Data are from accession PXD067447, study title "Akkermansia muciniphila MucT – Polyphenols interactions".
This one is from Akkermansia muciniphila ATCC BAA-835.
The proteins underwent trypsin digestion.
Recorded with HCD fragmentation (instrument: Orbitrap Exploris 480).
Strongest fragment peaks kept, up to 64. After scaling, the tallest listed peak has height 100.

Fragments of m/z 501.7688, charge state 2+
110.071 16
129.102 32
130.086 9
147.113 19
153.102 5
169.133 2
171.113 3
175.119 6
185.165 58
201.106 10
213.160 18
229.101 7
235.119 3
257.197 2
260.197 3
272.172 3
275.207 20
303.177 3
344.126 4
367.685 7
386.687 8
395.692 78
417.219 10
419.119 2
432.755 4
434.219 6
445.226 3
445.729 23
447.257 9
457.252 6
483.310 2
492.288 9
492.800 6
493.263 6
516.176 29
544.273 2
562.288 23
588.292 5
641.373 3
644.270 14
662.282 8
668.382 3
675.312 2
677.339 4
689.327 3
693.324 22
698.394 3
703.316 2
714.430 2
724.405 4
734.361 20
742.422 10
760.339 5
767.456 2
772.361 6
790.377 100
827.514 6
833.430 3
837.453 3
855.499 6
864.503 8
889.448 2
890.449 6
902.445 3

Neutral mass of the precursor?
1001.523 Da, where the mass equals 2 times (m/z − 1.00728).

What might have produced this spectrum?
IVPMDGDKK
P(correct): 99%

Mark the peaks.
147.113 is y1, 275.207 is y2, 447.257 is y4, 562.288 is y5, 693.324 is y6, 790.377 is y7, 395.692 is y7++, 889.448 is y8, 445.226 is y8++, 213.160 is b2, 129.102 is y1-H2O, 130.086 is y1-NH3, 257.197 is y2-H2O, 544.273 is y5-H2O, 675.312 is y6-H2O, 772.361 is y7-H2O, 386.687 is y7-H2O++, 185.165 is a2, 201.106 is int(PM-CO), 229.101 is int(PM), 344.126 is int(PMD), 516.176 is int(PMDGD), 644.270 is int(PMDGDK)
Probably mixed in: GGEGDMGGAPR (2+), giving 175.119 is y1, 272.172 is y2, 457.252 is y5, 588.292 is y6, 703.316 is y7, 760.339 is y8